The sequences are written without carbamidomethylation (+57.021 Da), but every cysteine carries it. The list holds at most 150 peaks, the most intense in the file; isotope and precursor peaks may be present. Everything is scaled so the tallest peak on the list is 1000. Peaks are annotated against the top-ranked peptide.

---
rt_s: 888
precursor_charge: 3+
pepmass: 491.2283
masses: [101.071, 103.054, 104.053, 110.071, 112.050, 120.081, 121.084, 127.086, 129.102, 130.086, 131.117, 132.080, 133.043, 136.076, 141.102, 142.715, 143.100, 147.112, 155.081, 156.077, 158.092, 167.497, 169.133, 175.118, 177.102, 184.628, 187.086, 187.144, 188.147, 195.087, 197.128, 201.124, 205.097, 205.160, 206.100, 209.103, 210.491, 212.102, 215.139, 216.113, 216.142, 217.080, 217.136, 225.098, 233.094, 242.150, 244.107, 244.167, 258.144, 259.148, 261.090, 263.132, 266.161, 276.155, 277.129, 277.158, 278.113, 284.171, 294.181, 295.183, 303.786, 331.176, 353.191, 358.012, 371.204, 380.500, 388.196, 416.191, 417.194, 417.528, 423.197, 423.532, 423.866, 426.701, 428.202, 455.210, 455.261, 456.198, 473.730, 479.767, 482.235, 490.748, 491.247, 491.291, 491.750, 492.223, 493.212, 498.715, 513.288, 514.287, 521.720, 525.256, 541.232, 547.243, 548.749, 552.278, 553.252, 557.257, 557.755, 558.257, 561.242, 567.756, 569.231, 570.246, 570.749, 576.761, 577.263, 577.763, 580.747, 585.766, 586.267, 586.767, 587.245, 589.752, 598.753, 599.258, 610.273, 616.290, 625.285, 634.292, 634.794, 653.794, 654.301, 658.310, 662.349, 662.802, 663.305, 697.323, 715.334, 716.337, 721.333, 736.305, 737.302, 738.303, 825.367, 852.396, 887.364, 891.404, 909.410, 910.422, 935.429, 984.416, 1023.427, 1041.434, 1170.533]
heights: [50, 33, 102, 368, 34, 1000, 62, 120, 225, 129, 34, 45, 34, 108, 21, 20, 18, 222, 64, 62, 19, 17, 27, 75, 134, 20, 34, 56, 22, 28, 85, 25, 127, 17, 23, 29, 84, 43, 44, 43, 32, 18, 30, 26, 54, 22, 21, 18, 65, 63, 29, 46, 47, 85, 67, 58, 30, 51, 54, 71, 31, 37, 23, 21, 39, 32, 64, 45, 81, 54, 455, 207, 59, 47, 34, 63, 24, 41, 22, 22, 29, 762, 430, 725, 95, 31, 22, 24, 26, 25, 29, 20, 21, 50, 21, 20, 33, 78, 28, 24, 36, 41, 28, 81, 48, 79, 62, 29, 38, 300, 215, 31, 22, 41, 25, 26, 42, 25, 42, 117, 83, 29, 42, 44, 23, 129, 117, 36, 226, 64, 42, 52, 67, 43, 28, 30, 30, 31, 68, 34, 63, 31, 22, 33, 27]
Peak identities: [(110.071, "immonium H"), (120.081, "immonium F"), (121.084, "immonium F iso1"), (127.086, "internal GP-CO"), (129.102, "y1-H2O"), (130.086, "y1-NH3"), (147.112, "y1"), (155.081, "internal GP"), (177.102, "a2"), (187.086, "b2-H2O"), (195.087, "internal GH"), (205.097, "b2"), (206.100, "b2 iso1"), (212.102, "internal GPG"), (217.080, "internal ES"), (225.098, "internal SH"), (266.161, "y2-H2O"), (284.171, "y2"), (353.191, "y3-H2O"), (371.204, "y3"), (388.196, "a5"), (416.191, "b5"), (423.197, "y13^3"), (423.532, "y13^3 iso1"), (423.866, "y13^3 iso2"), (426.701, "y8^2"), (455.210, "y9^2"), (482.235, "y4-H2O"), (548.749, "y11-NH3^2"), (553.252, "internal PGGFGH"), (557.257, "y11^2"), (557.755, "y11^2 iso1"), (558.257, "y11^2 iso2"), (576.761, "y12-H2O^2"), (577.263, "y12-H2O^2 iso1"), (577.763, "y12-H2O^2 iso2"), (585.766, "y12^2"), (586.267, "y12^2 iso1"), (586.767, "y12^2 iso2"), (625.285, "y13-H2O^2"), (634.292, "y13^2"), (634.794, "y13^2 iso1"), (653.794, "y14-H2O^2"), (654.301, "y14-H2O^2 iso1"), (658.310, "y6"), (662.802, "y14^2"), (663.305, "y14^2 iso1"), (697.323, "y7-H2O"), (715.334, "y7"), (716.337, "y7 iso1"), (852.396, "y8"), (891.404, "y9-H2O"), (909.410, "y9"), (910.422, "y9 iso1"), (1170.533, "y12")]
Plausible peptides:
1. FGPGGFGHGGTESHK | 0.99
Elemental formula: C65H90N20O20
Calculated mass: 1470.6640 Da
Error: -0.6 ppm
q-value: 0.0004
Neutral mass: 1470.663 Da
Order not fixed by the main ion series: G10-E12

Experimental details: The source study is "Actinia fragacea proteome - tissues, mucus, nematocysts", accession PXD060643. The sample material stems from Actinia fragacea. Conditions of this sample: extract: SDT buffer protein extract, trypsin digest. The protein sample was treated with trypsin for digestion. Instrument used: Q Exactive HF. Fragmentation used: HCD.